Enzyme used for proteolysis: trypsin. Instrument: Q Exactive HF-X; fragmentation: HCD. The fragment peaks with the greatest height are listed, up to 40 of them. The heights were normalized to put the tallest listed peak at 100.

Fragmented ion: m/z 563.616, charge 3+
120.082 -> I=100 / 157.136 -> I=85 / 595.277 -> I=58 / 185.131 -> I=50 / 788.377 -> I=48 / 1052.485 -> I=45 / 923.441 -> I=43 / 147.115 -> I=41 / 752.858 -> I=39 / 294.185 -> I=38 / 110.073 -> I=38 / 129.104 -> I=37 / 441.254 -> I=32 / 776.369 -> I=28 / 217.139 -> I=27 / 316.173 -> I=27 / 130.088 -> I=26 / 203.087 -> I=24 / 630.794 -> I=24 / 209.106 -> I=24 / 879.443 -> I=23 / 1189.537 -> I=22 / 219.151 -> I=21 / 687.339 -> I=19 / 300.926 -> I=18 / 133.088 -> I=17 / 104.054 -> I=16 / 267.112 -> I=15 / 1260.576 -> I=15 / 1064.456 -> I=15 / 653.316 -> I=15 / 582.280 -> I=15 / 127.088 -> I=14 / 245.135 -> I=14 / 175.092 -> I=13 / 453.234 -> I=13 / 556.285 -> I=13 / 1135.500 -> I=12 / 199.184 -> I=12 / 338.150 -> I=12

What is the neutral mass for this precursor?
Take the m/z, subtract 1.00728, multiply what remains by 3, and you get 1687.826 Da.

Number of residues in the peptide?
A total of 14 residues.

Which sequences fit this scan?
IAMLAHEFGYDFFK
ID confidence: 99%

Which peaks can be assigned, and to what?
147.115: y1; 294.185: y2; 441.254: y3; 556.285: y4; 776.369: y6; 923.441: y7; 1052.485: y8; 1189.537: y9; 595.277: y9²⁺; 1260.576: y10; 630.794: y10²⁺; 687.339: y11²⁺; 752.858: y12²⁺; 788.377: y13²⁺; 185.131: b2; 316.173: b3; 129.104: y1-H2O; 130.088: y1-NH3; 157.136: a2; 175.092: internal AM-CO; 203.087: internal AM; 209.106: internal AH; 217.139: internal ML-CO; 245.135: internal ML; 267.112: internal HE; 338.150: internal AHE; 453.234: internal MLAH; 104.054: immonium M; 110.073: immonium H; 120.082: immonium F

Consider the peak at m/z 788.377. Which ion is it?
m/z 788.377, ion y13²⁺, the last 13 residues (AMLAHEFGYDFFK), charge 2+.